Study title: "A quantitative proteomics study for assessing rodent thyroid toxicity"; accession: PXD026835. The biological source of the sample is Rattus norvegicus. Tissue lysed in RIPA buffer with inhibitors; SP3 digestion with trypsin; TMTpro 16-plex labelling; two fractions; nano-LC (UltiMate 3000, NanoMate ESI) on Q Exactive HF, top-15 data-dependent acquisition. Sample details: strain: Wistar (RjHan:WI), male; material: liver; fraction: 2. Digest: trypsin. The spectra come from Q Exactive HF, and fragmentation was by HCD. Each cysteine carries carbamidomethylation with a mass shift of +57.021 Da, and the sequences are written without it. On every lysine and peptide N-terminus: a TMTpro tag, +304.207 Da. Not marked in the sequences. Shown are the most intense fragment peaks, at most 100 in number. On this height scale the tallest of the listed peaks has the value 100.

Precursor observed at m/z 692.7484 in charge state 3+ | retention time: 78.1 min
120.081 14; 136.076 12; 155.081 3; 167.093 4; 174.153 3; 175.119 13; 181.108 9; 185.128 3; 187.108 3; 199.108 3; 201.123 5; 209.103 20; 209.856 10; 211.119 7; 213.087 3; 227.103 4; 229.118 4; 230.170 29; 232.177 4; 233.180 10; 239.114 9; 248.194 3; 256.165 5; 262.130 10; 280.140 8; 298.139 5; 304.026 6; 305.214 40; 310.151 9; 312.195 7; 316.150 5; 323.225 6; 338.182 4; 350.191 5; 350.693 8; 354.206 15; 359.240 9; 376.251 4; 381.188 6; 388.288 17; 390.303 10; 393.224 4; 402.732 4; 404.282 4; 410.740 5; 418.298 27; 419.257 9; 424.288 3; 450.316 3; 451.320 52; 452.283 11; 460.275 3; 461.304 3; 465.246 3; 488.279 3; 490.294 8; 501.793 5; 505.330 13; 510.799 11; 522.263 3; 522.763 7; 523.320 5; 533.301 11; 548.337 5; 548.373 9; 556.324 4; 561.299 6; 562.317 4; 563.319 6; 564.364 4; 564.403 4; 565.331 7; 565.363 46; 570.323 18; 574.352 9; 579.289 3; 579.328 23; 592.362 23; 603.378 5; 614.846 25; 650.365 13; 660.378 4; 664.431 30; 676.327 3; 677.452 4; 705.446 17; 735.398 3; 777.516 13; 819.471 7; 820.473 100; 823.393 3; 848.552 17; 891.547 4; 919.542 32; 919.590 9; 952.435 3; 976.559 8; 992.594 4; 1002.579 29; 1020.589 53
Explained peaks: b5 = 820.473; b7 = 1020.589; y1 = 451.320; y2 = 565.363; intact tag = 305.214; b6 = 919.542; y3 = 664.431; b7-H2O = 1002.579; b1 = 418.298; b9(2+) = 614.846; b3 = 592.362; b8(2+) = 579.328; internal-HA = 209.103; b8-H2O(2+) = 570.323; b4 = 705.446; y5 = 848.552; b10(2+) = 650.365; b2 = 505.330; y4 = 777.516; a1 = 390.303; internal-HA-CO = 181.108; y6 = 919.590; internal-THA = 310.151; internal-TH = 239.114; b3-H2O = 574.352; internal-HAA = 280.140; internal-TH-CO = 211.119; internal-THAA = 381.188; internal-SL = 201.123; y2-NH3 = 548.337; internal-AAL = 256.165; internal-SLD = 316.150; internal-SLD-H2O = 298.139; internal-HAAL = 393.224; a6 = 891.547; a3 = 564.364; internal-LD = 229.118; a4 = 677.452; a7 = 992.594; internal-VTH = 338.182; internal-AL = 185.128
Potential peptides:
#1 LSSLDVTHAALVNK (confidence 99%)
Modifications: only the fixed ones
Elemental formula: C80[13C]14H160N20[15N]4O27
Mass error: -0.1 ppm
Bonds covered: 13 of 13
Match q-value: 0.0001
Organism: Rattus norvegicus
Order not fixed by the main ion series: none